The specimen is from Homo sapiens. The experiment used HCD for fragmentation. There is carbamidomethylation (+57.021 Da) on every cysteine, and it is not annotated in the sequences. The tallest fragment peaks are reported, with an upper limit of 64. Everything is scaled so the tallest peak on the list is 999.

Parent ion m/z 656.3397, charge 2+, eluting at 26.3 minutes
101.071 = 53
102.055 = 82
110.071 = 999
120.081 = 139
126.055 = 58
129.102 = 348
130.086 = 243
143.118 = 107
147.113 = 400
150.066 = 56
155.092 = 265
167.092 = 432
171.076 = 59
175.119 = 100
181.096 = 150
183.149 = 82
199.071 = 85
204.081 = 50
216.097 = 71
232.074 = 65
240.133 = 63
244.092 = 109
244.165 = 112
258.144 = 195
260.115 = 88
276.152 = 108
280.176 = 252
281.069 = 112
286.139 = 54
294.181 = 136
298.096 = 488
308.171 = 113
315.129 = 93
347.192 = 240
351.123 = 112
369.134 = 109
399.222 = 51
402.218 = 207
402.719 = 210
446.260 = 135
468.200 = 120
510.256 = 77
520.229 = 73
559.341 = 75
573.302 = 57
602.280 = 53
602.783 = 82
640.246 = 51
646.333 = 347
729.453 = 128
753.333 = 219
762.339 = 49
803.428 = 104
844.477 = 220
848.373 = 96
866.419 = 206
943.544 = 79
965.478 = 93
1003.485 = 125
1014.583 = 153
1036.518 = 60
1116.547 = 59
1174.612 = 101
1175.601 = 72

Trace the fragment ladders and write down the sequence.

Precursor (2+) at m/z 656.3397: neutral mass 1310.665 Da.

y series, read from the C-terminus, beginning at water plus a proton (19.018):
y1 147.113: +128.095 = K
y2 276.152: +129.039 = E
y3 347.192: +71.040 = A
y4 446.260: +99.068 = V
y5 559.341: +113.081 = L/I
y7 729.453: +170.112 = a gap that may be A + V, or G + L/I (this step gives no order)
y8 844.477: +115.024 = maybe D
y9 943.544: +99.067 = V
y10 1014.583: +71.039 = A
y11 1174.612: +160.029 = C(+57.02)
The whole peptide (MH+) lies 137.06 above the last y ion, matching H

b ions read from the N-terminal end; the starting point is a proton (1.007):
b2 298.096: +297.089 = a gap that may be C(+57.02) + H (this step gives no order)
b3 369.134: +71.038 = A
b4 468.200: +99.066 = V
b6 640.246: +172.046 = a gap that may be D + G (this step gives no order)
b7 753.333: +113.087 = L/I
b8 866.419: +113.086 = L/I
b9 965.478: +99.059 = V
b10 1036.518: +71.040 = A
From the last b ion to the whole peptide (MH+, less water): 257.14 = a gap that may be E + K, or R + T (this step gives no order)

Joining the ladders at b 640.246 and y 729.453: 57.02 = G

Reading, N- to C-terminus: HCAV[gap 115.024]GLLVAEK (unresolved stretches are given as masses). I and L are not distinguished.

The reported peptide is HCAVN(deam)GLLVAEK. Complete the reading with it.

115.024: N(deam), 115.027 by calculation
Peptide mass: 1310.665 Da (calculated).

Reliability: near certain, 99%
Fragment matches: {"102.055": "imm. E", "110.071": "imm. H", "129.102": "y1-H2O", "130.086": "y1-NH3", "147.113": "y1", "204.081": "internal CA-CO", "232.074": "internal CA", "258.144": "y2-H2O", "276.152": "y2", "286.139": "internal AVN(deam)", "298.096": "b2", "347.192": "y3", "351.123": "b3-H2O", "369.134": "b3", "399.222": "internal N(deam)GLL", "446.260": "y4", "468.200": "b4", "510.256": "b10-NH3++", "559.341": "y5", "640.246": "b6", "729.453": "y7", "753.333": "b7", "844.477": "y8", "866.419": "b8", "943.544": "y9", "965.478": "b9", "1014.583": "y10", "1036.518": "b10", "1174.612": "y11"}